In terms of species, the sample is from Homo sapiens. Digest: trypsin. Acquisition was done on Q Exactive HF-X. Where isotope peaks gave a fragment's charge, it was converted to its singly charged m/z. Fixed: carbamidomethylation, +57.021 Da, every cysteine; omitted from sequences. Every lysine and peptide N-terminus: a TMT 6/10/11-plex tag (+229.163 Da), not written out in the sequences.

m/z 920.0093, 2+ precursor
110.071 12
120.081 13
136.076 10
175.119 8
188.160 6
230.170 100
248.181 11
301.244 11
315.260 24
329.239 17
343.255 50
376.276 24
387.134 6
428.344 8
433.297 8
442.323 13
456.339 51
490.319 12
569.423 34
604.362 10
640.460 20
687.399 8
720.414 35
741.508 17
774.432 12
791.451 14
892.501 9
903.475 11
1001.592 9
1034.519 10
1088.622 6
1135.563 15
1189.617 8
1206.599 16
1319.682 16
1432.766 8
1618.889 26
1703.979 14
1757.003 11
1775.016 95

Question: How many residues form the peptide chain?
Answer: It has 13 residues.

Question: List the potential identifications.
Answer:
1. LLLATMESM(ox)NGGK (99%)

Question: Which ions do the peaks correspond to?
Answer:
cleaved tag: 230.170
b2: 456.339
b1: 343.255
b3: 569.423
y1: 376.276
a1: 315.260
b4: 640.460
b5: 741.508
y11-CH4SO: 1319.682
y10-CH4SO: 1206.599
y9-CH4SO: 1135.563
y6-CH4SO: 774.432
y3: 490.319
y7-CH4SO: 903.475
y4: 604.362
y8-CH4SO: 1034.519
b7: 1001.592
y5-CH4SO: 687.399
y12-CH4SO: 1432.766
a2: 428.344
y2: 433.297
b8: 1088.622